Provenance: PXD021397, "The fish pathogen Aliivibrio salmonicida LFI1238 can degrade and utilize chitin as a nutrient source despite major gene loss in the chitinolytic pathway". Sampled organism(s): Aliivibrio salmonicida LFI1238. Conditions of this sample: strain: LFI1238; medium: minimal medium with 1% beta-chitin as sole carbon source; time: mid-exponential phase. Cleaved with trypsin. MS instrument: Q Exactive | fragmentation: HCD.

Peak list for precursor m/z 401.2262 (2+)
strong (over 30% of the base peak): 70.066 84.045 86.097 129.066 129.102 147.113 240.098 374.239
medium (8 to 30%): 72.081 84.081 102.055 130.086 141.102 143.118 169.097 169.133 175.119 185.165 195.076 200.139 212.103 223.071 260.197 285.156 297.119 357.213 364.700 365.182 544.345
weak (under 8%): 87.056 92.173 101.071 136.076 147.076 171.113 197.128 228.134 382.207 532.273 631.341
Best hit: EQGINLK (confident)
Molecular formula: C34H60N10O12 | Monoisotopic mass: 800.4392 Da | Precursor mass error: -1.7 ppm | Intensity explained: 60% | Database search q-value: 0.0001 | Source protein: Chaperone protein DnaK (dnaK, B6EKA1) | Position in protein: 246-252
Annotation: E-H2O immonium (84.045), K-NH3 immonium (84.081), L/I immonium (86.097), N immonium (87.056), Q immonium (101.071), a1 (102.055), y1-H2O (129.102), y1-NH3 (130.086), y1 (147.113), b2-H2O (240.098), y2 (260.197), internal GIN (285.156), b3-H2O (297.119), y3-NH3 (357.213), y3 (374.239), y5 (544.345)